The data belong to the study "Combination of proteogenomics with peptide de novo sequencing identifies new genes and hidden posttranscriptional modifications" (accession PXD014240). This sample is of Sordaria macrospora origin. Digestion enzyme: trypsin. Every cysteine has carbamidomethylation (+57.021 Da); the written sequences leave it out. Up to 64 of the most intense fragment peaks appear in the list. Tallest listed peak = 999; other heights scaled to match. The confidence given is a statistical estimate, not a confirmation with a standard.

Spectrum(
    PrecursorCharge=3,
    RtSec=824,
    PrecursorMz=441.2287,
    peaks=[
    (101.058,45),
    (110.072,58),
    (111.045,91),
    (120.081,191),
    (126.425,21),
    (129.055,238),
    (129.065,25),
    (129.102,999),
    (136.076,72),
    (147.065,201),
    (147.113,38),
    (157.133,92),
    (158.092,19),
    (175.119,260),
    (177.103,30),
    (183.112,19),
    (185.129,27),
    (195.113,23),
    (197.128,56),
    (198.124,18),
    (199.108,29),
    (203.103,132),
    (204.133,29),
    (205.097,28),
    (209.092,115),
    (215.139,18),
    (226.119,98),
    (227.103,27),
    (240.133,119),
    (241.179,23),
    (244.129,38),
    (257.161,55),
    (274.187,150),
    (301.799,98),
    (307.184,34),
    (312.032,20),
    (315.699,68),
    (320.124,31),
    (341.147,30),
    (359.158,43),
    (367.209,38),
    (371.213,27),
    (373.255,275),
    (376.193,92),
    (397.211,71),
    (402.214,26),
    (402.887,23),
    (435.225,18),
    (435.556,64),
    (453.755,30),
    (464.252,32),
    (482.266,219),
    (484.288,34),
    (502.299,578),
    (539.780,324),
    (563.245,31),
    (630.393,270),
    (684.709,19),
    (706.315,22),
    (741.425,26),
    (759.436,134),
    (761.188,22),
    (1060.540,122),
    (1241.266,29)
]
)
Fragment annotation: imm. F = 120.081, y1-NH3+ = 158.092, y1+ = 175.119, GF-CO internal = 177.103, GF internal = 205.097, b2-H2O+ = 226.119, b2-NH3+ = 227.103, b2+ = 244.129, y2-NH3+ = 257.161, y2+ = 274.187, y5-NH3++ = 307.184, y5++ = 315.699, DGF internal = 320.124, b3-H2O+ = 341.147, b3+ = 359.158, y6-H2O++ = 371.213, y3+ = 373.255, y10+++ = 402.887, prec-H2O+++ = 435.225, prec-NH3+++ = 435.556, y7++ = 453.755, y8++ = 482.266, y4-H2O+ = 484.288, y4+ = 502.299, y9++ = 539.780, b5+ = 563.245, y5+ = 630.393, y6-H2O+ = 741.425, y6+ = 759.436, y9-H2O+ = 1060.540
ID: DKDGFEKEVVR
Est. probability: 98%
Modifications: none; Monoisotopic mass: 1320.6674 Da; Precursor error: -2.3 ppm; Share of listed intensity explained: 53%; Bond coverage: 10 of 10; Precursor neutral mass: 1320.664 Da; Residues the ladder does not order: none